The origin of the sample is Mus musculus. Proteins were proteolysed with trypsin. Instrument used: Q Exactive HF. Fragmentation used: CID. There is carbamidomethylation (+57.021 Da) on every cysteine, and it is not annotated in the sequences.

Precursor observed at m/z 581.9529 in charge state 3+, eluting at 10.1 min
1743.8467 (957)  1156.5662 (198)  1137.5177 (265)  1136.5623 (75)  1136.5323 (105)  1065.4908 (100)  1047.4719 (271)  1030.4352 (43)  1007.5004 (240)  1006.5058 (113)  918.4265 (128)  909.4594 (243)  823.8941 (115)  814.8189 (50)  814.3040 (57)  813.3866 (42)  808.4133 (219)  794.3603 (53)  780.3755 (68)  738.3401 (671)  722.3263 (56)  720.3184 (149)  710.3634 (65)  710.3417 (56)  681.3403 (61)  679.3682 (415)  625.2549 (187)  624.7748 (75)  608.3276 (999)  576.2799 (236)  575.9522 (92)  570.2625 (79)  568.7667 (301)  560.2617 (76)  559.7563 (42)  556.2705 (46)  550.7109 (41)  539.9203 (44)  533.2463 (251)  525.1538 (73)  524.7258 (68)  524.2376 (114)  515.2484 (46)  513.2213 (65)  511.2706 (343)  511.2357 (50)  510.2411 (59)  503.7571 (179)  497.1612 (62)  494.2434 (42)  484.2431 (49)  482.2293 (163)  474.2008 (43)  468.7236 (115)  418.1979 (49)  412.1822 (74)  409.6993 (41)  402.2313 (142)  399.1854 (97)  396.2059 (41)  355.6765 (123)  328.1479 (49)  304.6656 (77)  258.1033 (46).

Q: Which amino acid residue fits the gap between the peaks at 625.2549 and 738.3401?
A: That is a gap of 113.0852, so it matches leucine or isoleucine (L/I) (residue mass 113.0841).

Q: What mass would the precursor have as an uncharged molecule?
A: 1742.837 Da. Working: subtract the proton mass 1.00728 from the m/z, then multiply by 3.

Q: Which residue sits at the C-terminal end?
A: It is arginine (R).

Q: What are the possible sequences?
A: KEDHDLPTEAPQAHR
Match probability: 0.99

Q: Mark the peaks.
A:
304.67 → y5^2
328.15 → PTE internal
399.19 → PTEA internal
418.20 → b7^2
468.72 → b8^2
494.24 → y4-NH3
497.16 → EDHD internal
503.76 → y9^2
511.27 → y4
524.24 → b9-H2O^2
524.73 → b9-NH3^2
533.25 → b9^2
559.76 → b10-H2O^2
560.26 → b10-NH3^2
568.77 → b10^2
575.95 → precursor-H2O^3
576.28 → precursor-NH3^3
608.33 → y5
625.25 → b5
679.37 → y6
720.32 → b6-H2O
738.34 → b6
808.41 → y7
909.46 → y8
918.43 → b8-H2O
1006.51 → y9
1047.47 → b9-H2O
1065.49 → b9
1136.53 → b10
1743.85 → precursor

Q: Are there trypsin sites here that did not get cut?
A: 1, C-terminal to K1.

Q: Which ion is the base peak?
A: The signal at m/z 608.3276 is annotated y5: the last 5 residues (PQAHR), charge 1+.

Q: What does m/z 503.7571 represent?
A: The peak at m/z 503.7571 is y9^2: the last 9 residues (PTEAPQAHR), charge 2+.